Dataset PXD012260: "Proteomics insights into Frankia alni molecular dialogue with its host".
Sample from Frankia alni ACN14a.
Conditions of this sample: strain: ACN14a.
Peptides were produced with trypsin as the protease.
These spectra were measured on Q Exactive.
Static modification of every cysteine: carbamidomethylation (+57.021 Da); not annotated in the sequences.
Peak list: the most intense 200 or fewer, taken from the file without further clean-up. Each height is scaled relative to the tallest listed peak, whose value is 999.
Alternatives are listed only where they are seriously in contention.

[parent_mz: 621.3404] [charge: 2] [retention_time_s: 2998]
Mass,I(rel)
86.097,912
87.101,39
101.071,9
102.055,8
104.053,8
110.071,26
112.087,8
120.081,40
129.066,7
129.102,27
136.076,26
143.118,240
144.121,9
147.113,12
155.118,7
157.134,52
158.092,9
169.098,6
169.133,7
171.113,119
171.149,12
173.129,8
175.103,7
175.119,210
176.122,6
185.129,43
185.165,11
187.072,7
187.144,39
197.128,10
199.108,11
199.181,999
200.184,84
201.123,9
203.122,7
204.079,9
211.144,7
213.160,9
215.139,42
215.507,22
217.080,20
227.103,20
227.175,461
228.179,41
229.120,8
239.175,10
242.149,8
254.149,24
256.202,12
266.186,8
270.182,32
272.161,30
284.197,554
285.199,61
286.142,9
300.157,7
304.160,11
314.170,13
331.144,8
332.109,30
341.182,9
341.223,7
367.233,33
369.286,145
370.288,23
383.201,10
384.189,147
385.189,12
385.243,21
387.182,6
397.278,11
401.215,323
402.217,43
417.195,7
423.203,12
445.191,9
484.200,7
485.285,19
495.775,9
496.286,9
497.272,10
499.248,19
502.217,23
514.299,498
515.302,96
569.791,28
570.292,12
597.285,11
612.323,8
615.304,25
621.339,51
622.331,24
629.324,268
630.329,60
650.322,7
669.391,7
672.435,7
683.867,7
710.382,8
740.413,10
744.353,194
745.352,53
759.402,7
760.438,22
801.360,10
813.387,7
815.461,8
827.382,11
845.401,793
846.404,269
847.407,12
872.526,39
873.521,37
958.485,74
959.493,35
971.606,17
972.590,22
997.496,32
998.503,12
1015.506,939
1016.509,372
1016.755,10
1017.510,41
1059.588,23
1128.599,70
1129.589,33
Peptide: LLGITDDIPER, confident
Error: -0.1 ppm
Bond coverage: 10 of 10
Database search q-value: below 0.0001
Precursor neutral mass: 1240.666 Da
Peak assignments: 86.10 is imm L/I, 87.10 is imm L/I M+1, 102.06 is imm E, 112.09 is imm R-NH3, 143.12 is int(LG-CO), 144.12 is int(LG-CO) M+1, 158.09 is y_1-NH3, 171.11 is int(LG), 175.12 is y_1, 176.12 is y_1 M+1, 187.14 is int(IT-CO), 197.13 is int(IT-H2O), 199.11 is int(PE-CO), 199.18 is a_2, 200.18 is a_2 M+1, 201.12 is int(DI-CO), 211.14 is int(IP), 215.14 is int(IT), 217.08 is int(TD), 227.10 is int(PE), 227.18 is b_2, 228.18 is b_2 M+1, 229.12 is int(DI), 254.15 is int(GIT-H2O), 256.20 is a_3, 266.19 is b_3-H2O, 272.16 is int(GIT), 284.20 is b_3, 285.20 is b_3 M+1, 304.16 is y_2, 332.11 is int(TDD), 369.29 is a_4, 370.29 is a_4 M+1, 383.20 is y_3-H2O, 384.19 is y_3-NH3, 385.19 is y_3-NH3 M+1, 385.24 is int(LGIT), 397.28 is b_4, 401.22 is y_3, 402.22 is y_3 M+1, 423.20 is y_7²⁺, 445.19 is int(ITDD), 496.29 is y_4-H2O, 497.27 is y_4-NH3, 499.25 is y_9-H2O²⁺, 514.30 is y_4, 515.30 is y_4 M+1, 621.34 is prec²⁺, 629.32 is y_5, 630.33 is y_5 M+1, 744.35 is y_6, 745.35 is y_6 M+1, 827.38 is y_7-H2O, 845.40 is y_7, 846.40 is y_7 M+1, 847.41 is y_7 M+2, 958.49 is y_8, 959.49 is y_8 M+1, 997.50 is y_9-H2O, 998.50 is y_9-H2O M+1, 1015.51 is y_9, 1016.51 is y_9 M+1, 1017.51 is y_9 M+2, 1128.60 is y_10